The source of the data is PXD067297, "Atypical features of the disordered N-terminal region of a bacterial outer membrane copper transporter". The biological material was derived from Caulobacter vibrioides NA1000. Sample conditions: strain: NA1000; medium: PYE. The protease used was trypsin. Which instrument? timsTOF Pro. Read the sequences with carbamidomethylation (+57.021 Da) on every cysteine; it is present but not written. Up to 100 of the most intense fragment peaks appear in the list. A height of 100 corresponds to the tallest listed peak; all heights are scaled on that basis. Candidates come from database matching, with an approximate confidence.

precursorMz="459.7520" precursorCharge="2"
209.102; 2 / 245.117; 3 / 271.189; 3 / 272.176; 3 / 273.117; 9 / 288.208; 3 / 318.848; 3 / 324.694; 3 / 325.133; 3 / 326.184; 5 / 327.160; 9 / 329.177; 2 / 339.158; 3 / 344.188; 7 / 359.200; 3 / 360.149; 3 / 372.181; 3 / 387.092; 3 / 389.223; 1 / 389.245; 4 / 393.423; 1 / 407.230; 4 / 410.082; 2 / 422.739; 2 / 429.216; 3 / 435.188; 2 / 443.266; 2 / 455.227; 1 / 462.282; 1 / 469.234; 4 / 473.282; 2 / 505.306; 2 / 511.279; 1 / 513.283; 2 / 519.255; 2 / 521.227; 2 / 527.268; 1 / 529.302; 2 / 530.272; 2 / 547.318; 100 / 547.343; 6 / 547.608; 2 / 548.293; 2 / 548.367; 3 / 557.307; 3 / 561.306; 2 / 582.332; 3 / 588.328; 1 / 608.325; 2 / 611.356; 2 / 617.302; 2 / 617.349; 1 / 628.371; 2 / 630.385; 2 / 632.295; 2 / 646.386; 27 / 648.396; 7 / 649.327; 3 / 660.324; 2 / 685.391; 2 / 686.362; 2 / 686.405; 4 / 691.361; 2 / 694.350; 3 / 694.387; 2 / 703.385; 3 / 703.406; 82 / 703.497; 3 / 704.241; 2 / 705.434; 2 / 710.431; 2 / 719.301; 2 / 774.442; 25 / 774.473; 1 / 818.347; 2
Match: GSAGVSATLR
Posterior probability: 99%
Other possibilities: nothing close
Modified residues: none
Formula: C37H67N13O14
Monoisotopic mass: 917.4930 Da
Mass error: -3.9 ppm
From protein: Conserved transmembrane protein (CCNA_02679, A0A0H3CCQ7)
Protein positions: 4-13
Measured neutral mass: 917.489 Da
Cleavage: one end was not made by the enzyme
Order not fixed by the main ion series: G1-S2, S6-A7, T8-R10
Peak annotations: 273.12 = b4+, 372.18 = b5+, 389.25 = y3+, 443.27 = y4-NH3+, 529.30 = y5-H2O+, 547.32 = y5+, 628.37 = y6-H2O+, 646.39 = y6+, 685.39 = y7-H2O+, 703.41 = y7+, 774.44 = y8+